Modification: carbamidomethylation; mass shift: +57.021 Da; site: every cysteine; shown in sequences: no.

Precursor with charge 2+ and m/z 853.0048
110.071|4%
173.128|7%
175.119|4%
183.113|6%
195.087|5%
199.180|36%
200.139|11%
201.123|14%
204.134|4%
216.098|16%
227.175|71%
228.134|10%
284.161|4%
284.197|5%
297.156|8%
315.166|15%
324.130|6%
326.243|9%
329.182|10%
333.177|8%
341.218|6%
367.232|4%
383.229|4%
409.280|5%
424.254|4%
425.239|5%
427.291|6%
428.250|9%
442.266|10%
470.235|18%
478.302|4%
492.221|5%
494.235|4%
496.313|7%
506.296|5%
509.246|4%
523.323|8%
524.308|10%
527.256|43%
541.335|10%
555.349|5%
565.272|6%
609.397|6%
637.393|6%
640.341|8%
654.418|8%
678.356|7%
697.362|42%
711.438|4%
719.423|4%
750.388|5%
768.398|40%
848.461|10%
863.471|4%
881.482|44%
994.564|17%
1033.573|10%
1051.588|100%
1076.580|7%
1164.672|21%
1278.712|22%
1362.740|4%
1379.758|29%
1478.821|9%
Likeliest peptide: LLVTNIGILAGIGHEGK (confidence 0.99)
Modifications: none; Chemical formula: C77H133N21O22; Share of listed intensity explained: 86%; Bonds covered: 14 of 16; Protein: Imidazolonepropionase (hutI, A0A2D3L8A2); Residues: 3-19; Measured neutral mass: 1703.995 Da; Order not shown by the fragments: G16-K17
Labelled peaks: 204.134 y2 +GK | 333.177 y3 +E | 470.235 y4 +H | 527.256 y5 +G | 640.341 y6 +I | 697.362 y7 +G | 768.398 y8 +A | 881.482 y9 +L | 994.564 y10 +I | 1051.588 y11 +G | 1164.672 y12 +I | 1278.712 y13 +N | 1379.758 y14 +T | 1478.821 y15 +V | 227.175 b2 +LL | 326.243 b3 +V | 427.291 b4 +T | 541.335 b5 +N | 654.418 b6 +I | 711.438 b7 +G | 315.166 y3-H2O | 509.246 y5-H2O | 750.388 y8-H2O | 863.471 y9-H2O | 1033.573 y11-H2O | 1362.740 y14-NH3 | 409.280 b4-H2O | 523.323 b5-H2O | 524.308 b5-NH3 | 637.393 b6-NH3 | 199.180 a2 | 173.128 internal-VT-CO | 183.113 internal-VT-H2O | 195.087 internal-GH | 200.139 internal-NI-CO | 201.123 internal-VT | 216.098 internal-TN | 228.134 internal-NI | 284.197 internal-IGI | 324.130 internal-GHE | 329.182 internal-TNI | 428.250 internal-LVTN | 110.071 H immonium

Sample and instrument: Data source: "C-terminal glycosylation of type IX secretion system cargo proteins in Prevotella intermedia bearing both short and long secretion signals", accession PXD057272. This one is from Prevotella intermedia ATCC 25611 = DSM 20706. The sample: strain: ATCC 25611; medium: brain-heart infusion and tryptic soy broth with hemin, vitamin K and cysteine; time: 24 h growth. Digestion enzyme: trypsin. Spectra from Orbitrap Fusion Lumos.